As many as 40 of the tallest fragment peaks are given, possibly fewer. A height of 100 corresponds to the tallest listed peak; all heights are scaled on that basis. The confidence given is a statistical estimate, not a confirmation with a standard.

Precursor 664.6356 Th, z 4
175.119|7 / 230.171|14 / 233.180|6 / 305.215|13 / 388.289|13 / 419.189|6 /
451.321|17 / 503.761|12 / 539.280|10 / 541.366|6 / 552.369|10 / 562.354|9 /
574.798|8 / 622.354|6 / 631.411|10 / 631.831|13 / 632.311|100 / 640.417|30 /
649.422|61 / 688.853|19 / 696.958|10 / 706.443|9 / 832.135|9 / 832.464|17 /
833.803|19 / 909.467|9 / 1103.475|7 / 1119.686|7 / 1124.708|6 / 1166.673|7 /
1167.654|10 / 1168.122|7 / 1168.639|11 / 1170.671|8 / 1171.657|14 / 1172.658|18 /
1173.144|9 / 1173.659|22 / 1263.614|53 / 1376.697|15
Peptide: (tmtpro)-RSAEEEAADLPTK(tmtpro)PTK(tmtpro) (prob. 99%)
Modified residues: a TMTpro tag on the N-terminus, a TMTpro tag on K13 and a TMTpro tag on K16
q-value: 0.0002
Residues whose order the peaks leave open: R1-E6, P11-T12
Annotated peaks:
305.22 → cleaved tag
451.32 → y1
503.76 → b6++
539.28 → b7++
541.37 → y4++
552.37 → y2
574.80 → b8++
631.41 → y3-H2O
632.31 → b9++
640.42 → y6++
649.42 → y3
688.85 → b10++
696.96 → y7++
1263.61 → b9
1376.70 → b10

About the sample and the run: The analysed material came from Homo sapiens. Sample details: material: cells. Protease: trypsin. Fragmentation was done with HCD.